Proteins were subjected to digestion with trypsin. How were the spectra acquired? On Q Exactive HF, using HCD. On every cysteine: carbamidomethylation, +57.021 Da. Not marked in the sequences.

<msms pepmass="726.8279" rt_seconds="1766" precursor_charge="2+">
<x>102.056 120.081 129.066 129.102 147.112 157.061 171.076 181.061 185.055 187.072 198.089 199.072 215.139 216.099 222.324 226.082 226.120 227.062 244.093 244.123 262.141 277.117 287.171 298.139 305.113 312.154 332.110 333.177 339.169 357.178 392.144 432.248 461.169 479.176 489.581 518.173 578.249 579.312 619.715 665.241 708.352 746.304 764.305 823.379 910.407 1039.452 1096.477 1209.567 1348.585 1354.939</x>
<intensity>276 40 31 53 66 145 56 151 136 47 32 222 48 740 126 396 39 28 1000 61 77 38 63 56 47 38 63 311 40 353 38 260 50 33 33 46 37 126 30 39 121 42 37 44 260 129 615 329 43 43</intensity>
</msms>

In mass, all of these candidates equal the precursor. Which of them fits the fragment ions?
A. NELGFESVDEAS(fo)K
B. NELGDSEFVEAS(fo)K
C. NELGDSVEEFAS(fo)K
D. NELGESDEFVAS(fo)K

Candidate D, NELGESDEFVAS(fo)K.

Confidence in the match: fairly high, 90%
Peak labels: 147.112 y1 | 262.141 y2 | 333.177 y3 | 432.248 y4 | 579.312 y5 | 708.352 y6 | 823.379 y7 | 910.407 y8 | 1039.452 y9 | 1096.477 y10 | 1209.567 y11 | 244.093 b2 | 357.178 b3 | 129.102 y1-H2O | 226.082 b2-H2O | 227.062 b2-NH3 | 339.169 b3-H2O | 216.099 a2 | 187.072 int(GE) | 277.117 int(EF) | 332.110 int(ESD) | 392.144 int(DEF) | 479.176 int(SDEF) | 102.056 imm E | 120.081 imm F